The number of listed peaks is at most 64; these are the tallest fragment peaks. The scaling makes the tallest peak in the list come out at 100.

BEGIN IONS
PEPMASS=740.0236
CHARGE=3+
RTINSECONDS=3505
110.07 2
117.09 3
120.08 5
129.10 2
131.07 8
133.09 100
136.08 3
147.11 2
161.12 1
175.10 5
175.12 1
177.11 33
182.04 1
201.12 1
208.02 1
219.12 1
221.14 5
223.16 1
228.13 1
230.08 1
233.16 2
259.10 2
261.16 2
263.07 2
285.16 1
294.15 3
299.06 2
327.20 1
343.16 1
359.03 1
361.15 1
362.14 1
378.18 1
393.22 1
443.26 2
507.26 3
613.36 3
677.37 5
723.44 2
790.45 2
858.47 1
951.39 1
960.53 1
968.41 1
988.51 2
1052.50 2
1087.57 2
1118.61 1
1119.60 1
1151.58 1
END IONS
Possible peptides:
* GSNFGYDNLVVDM(ox)LGINVM(ox)K (confidence 90%)
Formula: C96H152N24O32S2 | Explained intensity: 17% | Bond coverage: 10 of 19 | Neutral mass: 2217.049 Da | Order not fixed by the main ion series: G1-N3, F4-L9, D12-M13, G15-I16
Peak assignments: 120.08 is imm(F) | 129.10 is y1-H2O | 136.08 is imm(Y) | 147.11 is y1 | 259.10 is b3 | 294.15 is y2 | 393.22 is y3 | 443.26 is y4-CH4SO | 507.26 is y4 | 613.36 is y6-CH4SO | 677.37 is y6 | 790.45 is y7 | 968.41 is b9 | 988.51 is y9-CH4SO | 1052.50 is y9 | 1087.57 is y10-CH4SO | 1151.58 is y10

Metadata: Enzymatic digestion was performed using trypsin. The instrument was Q Exactive, and the fragmentation method was HCD.